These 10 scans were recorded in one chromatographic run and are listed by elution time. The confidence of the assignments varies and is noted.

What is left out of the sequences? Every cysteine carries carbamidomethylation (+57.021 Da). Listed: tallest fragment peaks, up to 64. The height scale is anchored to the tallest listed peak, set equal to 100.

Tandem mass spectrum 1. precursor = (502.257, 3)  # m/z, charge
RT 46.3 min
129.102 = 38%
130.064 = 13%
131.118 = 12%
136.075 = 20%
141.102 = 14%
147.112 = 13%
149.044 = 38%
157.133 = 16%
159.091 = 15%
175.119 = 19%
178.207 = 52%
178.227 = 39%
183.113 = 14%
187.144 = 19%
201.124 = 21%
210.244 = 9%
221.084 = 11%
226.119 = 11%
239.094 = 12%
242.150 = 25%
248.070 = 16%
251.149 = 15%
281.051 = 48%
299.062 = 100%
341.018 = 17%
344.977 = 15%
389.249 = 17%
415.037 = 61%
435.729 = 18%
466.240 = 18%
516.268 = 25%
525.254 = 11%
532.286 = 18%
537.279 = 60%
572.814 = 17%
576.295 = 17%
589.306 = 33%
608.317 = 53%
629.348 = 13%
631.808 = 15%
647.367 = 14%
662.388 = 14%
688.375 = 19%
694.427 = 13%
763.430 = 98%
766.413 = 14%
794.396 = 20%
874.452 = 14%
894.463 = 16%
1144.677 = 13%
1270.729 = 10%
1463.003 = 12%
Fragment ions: 129.102 [y_1-H2O], 147.112 [y_1], 248.070 [b_2], 389.249 [y_2], 516.268 [y_7++], 572.814 [y_8++], 629.348 [y_9++], 766.413 [y_5], 894.463 [y_6]
ID: SCLLHQFTEK[GG]K (very likely)
Monoisotopic mass: 1503.7504 Da
Protein: Ras-related protein Rab-14 (RAB14, P61106)

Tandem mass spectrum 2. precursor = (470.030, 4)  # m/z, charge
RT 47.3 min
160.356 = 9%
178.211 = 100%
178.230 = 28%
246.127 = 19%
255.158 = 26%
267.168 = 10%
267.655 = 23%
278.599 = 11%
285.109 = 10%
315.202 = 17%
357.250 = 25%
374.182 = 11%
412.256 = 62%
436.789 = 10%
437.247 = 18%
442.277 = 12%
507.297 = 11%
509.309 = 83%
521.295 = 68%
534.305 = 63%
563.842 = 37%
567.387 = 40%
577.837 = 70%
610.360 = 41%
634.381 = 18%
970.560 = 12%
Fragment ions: 255.158 [y_5++], 315.202 [y_3], 412.256 [y_4], 509.309 [y_5], 521.295 [b_9++], 577.837 [b_10++], 610.360 [y_6], 634.381 [b_11++]
ID: RGSKGK[GG]LEAIITPPPAK (toss-up); RGSK[GG]GKLEAIITPPPAK (long shot)
The site of the modification is ambiguous.
Protein: Core histone macro-H2A.1 (MACROH2A1, O75367)

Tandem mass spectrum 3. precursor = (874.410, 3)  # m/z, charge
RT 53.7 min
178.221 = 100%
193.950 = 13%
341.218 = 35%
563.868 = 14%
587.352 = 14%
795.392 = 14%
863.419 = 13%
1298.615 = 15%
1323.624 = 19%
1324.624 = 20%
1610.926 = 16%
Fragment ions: 341.218 [y_3], 795.392 [b_7], 863.419 [y_9], 1298.615 [b_10], 1323.624 [y_13], 1324.624 [y_13 iso1]
ID: VGEVCHITCK[GG]PEYAYGSAGSPPK (toss-up)

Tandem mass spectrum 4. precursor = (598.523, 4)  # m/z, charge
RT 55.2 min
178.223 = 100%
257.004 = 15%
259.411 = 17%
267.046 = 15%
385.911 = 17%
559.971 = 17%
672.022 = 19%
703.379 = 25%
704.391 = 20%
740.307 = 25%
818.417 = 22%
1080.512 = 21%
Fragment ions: 703.379 [y_5], 740.307 [b_6], 818.417 [y_6], 1080.512 [y_8]
ID: IACHEEPVM[Oxidation]DLDFDSQK[GG]AR (toss-up)

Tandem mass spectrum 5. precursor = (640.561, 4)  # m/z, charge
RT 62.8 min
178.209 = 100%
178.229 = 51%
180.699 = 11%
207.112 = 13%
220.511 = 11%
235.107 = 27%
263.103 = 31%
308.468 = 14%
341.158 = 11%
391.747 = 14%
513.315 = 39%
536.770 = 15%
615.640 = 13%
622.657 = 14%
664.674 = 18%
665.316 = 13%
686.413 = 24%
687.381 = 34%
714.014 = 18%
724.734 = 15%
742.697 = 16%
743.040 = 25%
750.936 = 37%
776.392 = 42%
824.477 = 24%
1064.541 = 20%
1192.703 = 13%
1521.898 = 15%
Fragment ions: 235.107 [a_2], 263.103 [b_2], 513.315 [y_4], 615.640 [y_15+++], 664.674 [y_16+++], 665.316 [b_11-H2O++], 742.697 [y_18+++], 776.392 [y_12++]
ID: FDASFFGVHPK[GG]QAHTM[Oxidation]DPQLR (very likely)
Monoisotopic mass: 2558.2125 Da
Protein: Fatty acid synthase (FASN, P49327)

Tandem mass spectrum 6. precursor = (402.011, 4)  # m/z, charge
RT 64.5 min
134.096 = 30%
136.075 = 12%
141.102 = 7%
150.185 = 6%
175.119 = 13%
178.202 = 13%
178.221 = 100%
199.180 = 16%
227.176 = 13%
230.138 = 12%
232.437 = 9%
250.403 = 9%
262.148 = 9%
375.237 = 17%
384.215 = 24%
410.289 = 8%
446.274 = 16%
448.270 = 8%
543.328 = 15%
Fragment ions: 175.119 [y_1], 199.180 [a_2], 227.176 [b_2], 262.148 [y_2], 375.237 [y_3], 446.274 [y_4], 543.328 [y_5]
ID: LLALK[GG]KPALPALSR (toss-up); LLALKK[GG]PALPALSR (toss-up)
The site of the modification is ambiguous.
Protein: Mitochondrial fission regulator 1-like (MTFR1L, Q9H019)

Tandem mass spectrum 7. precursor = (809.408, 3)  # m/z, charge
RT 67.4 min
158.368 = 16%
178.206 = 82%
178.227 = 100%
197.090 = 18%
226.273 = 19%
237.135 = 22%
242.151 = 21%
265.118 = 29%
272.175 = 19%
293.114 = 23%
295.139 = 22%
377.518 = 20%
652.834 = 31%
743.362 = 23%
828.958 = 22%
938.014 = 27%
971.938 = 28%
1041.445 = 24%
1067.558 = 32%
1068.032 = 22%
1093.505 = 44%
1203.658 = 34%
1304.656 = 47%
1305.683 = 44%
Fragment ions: 265.118 [a_2], 293.114 [b_2], 652.834 [y_10++], 828.958 [y_13-NH3++], 1067.558 [y_17++], 1304.656 [y_10]
ID: EYMESLQLKPGEVIYKCPK[GG] (toss-up); EYMESLQLKPGEVIYK[GG]CPK (long shot)
The site of the modification is ambiguous.

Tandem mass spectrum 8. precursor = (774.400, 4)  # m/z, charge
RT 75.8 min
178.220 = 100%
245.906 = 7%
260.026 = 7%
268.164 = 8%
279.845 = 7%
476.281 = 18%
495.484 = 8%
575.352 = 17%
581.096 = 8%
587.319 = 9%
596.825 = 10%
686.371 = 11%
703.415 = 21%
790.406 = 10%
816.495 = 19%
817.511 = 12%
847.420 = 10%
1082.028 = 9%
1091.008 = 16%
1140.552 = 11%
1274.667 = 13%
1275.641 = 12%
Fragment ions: 476.281 [y_3], 575.352 [y_4], 587.319 [b_11-H2O++], 686.371 [y_5-NH3], 703.415 [y_5], 816.495 [y_6], 1274.667 [y_10]
ID: EVVKHPSVESVVQCEIDEDVIQVSK[GG]K (toss-up)

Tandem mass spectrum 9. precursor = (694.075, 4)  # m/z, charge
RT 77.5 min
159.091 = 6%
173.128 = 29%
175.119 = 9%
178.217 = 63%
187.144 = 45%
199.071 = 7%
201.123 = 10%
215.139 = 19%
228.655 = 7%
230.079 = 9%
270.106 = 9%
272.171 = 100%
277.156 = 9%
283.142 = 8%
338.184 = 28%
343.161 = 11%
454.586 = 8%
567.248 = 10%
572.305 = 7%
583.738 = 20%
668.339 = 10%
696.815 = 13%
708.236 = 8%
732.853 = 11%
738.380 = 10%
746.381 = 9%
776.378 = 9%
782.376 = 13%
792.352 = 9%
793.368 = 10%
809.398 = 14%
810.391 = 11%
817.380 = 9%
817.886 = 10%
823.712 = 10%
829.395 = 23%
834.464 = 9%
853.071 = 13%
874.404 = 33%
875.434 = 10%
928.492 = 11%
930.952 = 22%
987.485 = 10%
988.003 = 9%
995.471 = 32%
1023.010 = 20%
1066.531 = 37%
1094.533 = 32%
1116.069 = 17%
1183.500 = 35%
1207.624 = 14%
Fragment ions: 159.091 [immonium W], 175.119 [y_1], 199.071 [b_2-H2O], 270.106 [b_3-H2O], 338.184 [y_2], 567.248 [y_4], 792.352 [y_5-NH3], 809.398 [y_5], 829.395 [y_19+++], 834.464 [y_12++], 853.071 [y_20+++], 995.471 [y_6], 1094.533 [y_7], 1207.624 [y_8]
ID: [Acetyl]-SSACDAGDHYPLHLLVWK[GG]NDYR (very likely)
Monoisotopic mass: 2772.2714 Da
Protein: Ankyrin repeat domain-containing protein 13A (ANKRD13A, Q8IZ07)

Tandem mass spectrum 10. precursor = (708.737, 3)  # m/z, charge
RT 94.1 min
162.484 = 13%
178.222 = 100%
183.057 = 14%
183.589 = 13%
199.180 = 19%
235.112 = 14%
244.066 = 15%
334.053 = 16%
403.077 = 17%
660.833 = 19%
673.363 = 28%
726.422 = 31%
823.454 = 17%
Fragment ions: 199.180 [a_2], 673.363 [b_5], 726.422 [b_11++]
ID: ILPWYPK[GG]VLNLGQALER (toss-up)

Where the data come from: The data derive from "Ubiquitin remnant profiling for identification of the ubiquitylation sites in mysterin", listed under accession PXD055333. The sample comes from Homo sapiens. Experimental condition: strain: HEK293T; material: cells; genotype: mysterin RZ finger mutant (H4509A) overexpression; extract: K-ε-GG ubiquitin remnant peptide enrichment. The protein sample was treated with trypsin for digestion. Run on Orbitrap Fusion Lumos, fragmented with HCD.